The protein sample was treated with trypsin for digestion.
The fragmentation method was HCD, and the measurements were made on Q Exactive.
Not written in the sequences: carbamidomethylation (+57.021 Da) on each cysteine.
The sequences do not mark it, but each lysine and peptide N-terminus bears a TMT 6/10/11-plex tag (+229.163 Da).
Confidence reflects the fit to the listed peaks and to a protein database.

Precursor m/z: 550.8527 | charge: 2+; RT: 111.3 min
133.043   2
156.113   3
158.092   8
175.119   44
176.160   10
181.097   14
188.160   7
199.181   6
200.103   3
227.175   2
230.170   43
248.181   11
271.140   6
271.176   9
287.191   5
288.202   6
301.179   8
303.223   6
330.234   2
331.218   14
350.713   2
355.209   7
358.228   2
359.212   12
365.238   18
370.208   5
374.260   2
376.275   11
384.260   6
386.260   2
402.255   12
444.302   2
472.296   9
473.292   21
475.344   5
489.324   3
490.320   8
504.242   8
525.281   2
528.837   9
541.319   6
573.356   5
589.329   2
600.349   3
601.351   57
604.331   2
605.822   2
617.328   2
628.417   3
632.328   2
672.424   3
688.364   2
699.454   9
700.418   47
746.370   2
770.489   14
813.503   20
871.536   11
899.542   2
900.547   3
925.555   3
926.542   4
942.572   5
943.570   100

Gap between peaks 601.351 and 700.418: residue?
The gap comes to 99.067. The residue that fits is valine (V), residue mass 99.068.

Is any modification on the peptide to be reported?
None.

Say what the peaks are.
158.092 → y(1)-NH3
175.119 → y(1)
199.181 → internal-LI-CO
200.103 → internal-AQ
227.175 → internal-LI
230.170 → cleaved tag
271.140 → internal-AAQ
271.176 → y(2)-NH3
288.202 → y(2)
303.223 → a(1)
331.218 → b(1)
370.208 → internal-AAQV
374.260 → a(2)
384.260 → y(3)-NH3
402.255 → b(2)
473.292 → b(3)
573.356 → a(4)
601.351 → b(4)
628.417 → y(5)
672.424 → a(5)
699.454 → y(6)
700.418 → b(5)
770.489 → y(7)
813.503 → b(6)

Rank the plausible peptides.
TAAQVLIR [almost certain, 99%]

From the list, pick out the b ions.
b1, b2, b3, b4, b5 and b6.